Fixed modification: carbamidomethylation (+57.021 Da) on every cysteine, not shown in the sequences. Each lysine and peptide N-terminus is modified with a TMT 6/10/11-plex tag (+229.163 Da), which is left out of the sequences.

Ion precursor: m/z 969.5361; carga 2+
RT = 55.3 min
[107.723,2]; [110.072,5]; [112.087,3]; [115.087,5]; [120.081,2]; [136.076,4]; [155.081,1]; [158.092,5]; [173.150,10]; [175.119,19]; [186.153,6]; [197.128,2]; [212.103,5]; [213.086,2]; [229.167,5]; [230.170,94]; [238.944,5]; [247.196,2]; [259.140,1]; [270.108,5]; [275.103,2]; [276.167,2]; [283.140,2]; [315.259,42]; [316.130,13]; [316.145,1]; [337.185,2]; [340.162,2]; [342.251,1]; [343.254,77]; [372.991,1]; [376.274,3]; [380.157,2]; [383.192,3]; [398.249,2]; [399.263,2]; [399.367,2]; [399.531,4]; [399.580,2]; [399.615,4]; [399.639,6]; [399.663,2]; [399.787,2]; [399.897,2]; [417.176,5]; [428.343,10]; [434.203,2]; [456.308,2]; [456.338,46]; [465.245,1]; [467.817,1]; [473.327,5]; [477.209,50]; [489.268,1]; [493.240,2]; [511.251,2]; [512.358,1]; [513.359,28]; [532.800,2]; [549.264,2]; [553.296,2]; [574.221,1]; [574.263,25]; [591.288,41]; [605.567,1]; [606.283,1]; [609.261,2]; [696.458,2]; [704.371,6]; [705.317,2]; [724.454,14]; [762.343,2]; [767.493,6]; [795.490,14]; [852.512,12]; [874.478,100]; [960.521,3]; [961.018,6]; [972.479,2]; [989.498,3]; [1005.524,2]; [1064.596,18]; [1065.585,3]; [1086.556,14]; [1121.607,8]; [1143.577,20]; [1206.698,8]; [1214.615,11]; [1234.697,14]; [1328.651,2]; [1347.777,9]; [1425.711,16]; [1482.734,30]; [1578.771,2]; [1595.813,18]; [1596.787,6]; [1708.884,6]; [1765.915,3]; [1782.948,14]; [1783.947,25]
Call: LLGPNAGPDGLIPW[+31.9898]TR (prob. 0.90)
Theoretical neutral mass: 1937.0574 Da
Precursor error: +0.2 ppm
Share of listed intensity explained: 82%
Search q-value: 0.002
Precursor neutral mass: 1937.058 Da
Residues whose order the peaks leave open: P13-W14
Identified fragments: imm R-NH3 (112.09); internal-GP (155.08); y1-NH3+ (158.09); y1+ (175.12); internal-PN (212.10); internal-PD (213.09); cleaved tag (230.17); y2-NH3+ (259.14); internal-GPD (270.11); y2+ (276.17); internal-PNA (283.14); a1+ (315.26); internal-PW[+31.9898] (316.13); internal-GPNA (340.16); b1+ (343.25); internal-PDGL (383.19); internal-PW[+31.9898]T (417.18); a2+ (428.34); b2+ (456.34); y3-NH3+ (477.21); b3+ (513.36); y4-NH3+ (574.26); y4+ (591.29); a5+ (696.46); y5+ (704.37); b5+ (724.45); a6+ (767.49); b6+ (795.49); b7+ (852.51); y7+ (874.48); precursor-H2O++ (960.52); precursor-NH3++ (961.02); y8-NH3+ (972.48); y8+ (989.50); b9+ (1064.60); y9+ (1086.56); b10+ (1121.61); y10+ (1143.58); a11+ (1206.70); y11+ (1214.62); b11+ (1234.70); y12+ (1328.65); b12+ (1347.78); y13+ (1425.71); y14+ (1482.73); y15+ (1595.81)

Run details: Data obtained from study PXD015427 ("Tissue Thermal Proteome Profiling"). Biological source: Rattus norvegicus. Proteins were subjected to digestion with trypsin. Setup: Q Exactive, HCD.